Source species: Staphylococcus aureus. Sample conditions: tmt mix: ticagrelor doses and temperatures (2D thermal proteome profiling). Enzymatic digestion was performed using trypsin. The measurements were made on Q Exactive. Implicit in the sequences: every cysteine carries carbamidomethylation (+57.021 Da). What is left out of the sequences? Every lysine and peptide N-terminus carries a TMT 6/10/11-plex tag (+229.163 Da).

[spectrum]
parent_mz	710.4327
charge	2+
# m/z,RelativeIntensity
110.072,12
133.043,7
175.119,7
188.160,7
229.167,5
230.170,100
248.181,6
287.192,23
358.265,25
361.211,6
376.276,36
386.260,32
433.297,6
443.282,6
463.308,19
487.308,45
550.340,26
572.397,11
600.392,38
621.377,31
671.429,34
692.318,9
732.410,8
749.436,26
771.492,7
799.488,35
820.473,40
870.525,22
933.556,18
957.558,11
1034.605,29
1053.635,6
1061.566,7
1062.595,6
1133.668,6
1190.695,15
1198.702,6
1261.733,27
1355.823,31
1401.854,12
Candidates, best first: {"GVTLAQASSK": "99%"}
Elemental formula: C56[13C]8H112N14[15N]2O19
Theoretical neutral mass: 1418.8499 Da
Bonds covered: 9 of 9
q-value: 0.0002
Protein match: Large ribosomal subunit protein uL18 (rplR, Q99S37)
Location: 50-59
Peak annotations: 230.170 (cleaved tag), 287.192 (b1), 358.265 (a2), 376.276 (y1), 386.260 (b2), 463.308 (y2), 487.308 (b3), 550.340 (y3), 572.397 (a4), 600.392 (b4), 621.377 (y4), 671.429 (b5), 732.410 (y5-17), 749.436 (y5), 771.492 (a6), 799.488 (b6), 820.473 (y6), 870.525 (b7), 933.556 (y7), 957.558 (b8), 1034.605 (y8), 1133.668 (y9)